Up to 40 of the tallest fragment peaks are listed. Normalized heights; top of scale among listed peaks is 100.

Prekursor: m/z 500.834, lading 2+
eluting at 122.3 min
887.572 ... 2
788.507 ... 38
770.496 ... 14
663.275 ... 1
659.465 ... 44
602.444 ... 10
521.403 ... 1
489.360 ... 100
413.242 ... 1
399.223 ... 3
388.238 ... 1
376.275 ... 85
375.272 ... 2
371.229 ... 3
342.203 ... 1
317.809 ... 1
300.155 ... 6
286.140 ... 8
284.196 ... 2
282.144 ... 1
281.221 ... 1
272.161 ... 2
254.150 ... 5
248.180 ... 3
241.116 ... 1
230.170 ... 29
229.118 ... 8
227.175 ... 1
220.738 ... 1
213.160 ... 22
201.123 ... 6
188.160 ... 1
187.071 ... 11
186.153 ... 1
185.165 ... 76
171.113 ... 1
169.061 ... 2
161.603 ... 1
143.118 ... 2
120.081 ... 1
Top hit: IVEGILK(+229.16), 0.99
PTMs: a TMT 6/10/11-plex tag on K7; Share of listed intensity explained: 95%; Protein match: Elongin-B (ELOB, Q15370); Location: 30-36; Protein's organism: Homo sapiens; Residues whose order the peaks leave open: none
Ion assignments: y1 (376.275), y2 (489.360), y3 (602.444), y4 (659.465), y5 (788.507), y6 (887.572), b2 (213.160), b3 (342.203), b4 (399.223), y5-H2O (770.496), a2 (185.165), a4 (371.229), internal-GI-CO (143.118), internal-EG-H2O (169.061), internal-GI (171.113), internal-EG (187.071), internal-VE-CO (201.123), internal-IL (227.175), internal-VE (229.118), internal-EGI-H2O (282.144), internal-GIL (284.196), internal-VEG (286.140), internal-EGI (300.155), internal-EGIL (413.242), intact tag (230.170)

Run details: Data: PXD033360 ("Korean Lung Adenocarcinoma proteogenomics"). Taxon: Homo sapiens. Experimental condition: material: lung tissue; clinical group: never-smoker lung adenocarcinoma without EGFR or ALK alteration; extract: tryptic peptides, high-pH reversed-phase fraction, global proteome; fraction: 1. Proteins were proteolysed with trypsin. Fragmentation: HCD; instrument: Q Exactive.